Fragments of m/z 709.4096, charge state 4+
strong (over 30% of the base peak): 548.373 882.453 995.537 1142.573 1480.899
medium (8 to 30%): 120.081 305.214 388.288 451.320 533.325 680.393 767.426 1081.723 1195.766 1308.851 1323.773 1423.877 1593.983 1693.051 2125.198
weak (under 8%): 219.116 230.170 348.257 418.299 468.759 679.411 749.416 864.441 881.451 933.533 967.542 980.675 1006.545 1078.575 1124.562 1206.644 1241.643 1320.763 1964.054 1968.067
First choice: (+304.21)-IDFSDIM(+15.99)VLGDINTK(+304.21)PK(+304.21) (0.99)
Mods: a TMTpro tag on the N-terminus, oxidation on M7, a TMTpro tag on K15 and a TMTpro tag on K17
Bond coverage: 16 of 16
Observed mass: 2833.609 Da
Assigned peaks: 451.32 y1, 548.37 y2, 980.68 y3, 1081.72 y4, 1195.77 y5, 1308.85 y6, 1423.88 y7, 1480.90 y8, 1593.98 y9, 1693.05 y10, 418.30 b1, 533.33 b2, 680.39 b3, 767.43 b4, 882.45 b5, 995.54 b6, 1142.57 b7, 1241.64 b8, 749.42 b4-18, 864.44 b5-18, 1078.58 b7-64, 1124.56 b7-18, 967.54 a6, 120.08 Imm-F, 305.21 intact tag

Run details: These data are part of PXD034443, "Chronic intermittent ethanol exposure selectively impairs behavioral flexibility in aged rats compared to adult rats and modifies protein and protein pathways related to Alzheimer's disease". The sample was sourced from Rattus norvegicus. Sample details: material: hippocampus; time: aged (70 weeks old at start); tmt mix: ethanol gavage and water gavage rats; fraction: 12. Digest: trypsin. The mass spectrometer used for acquisition was Q Exactive HF.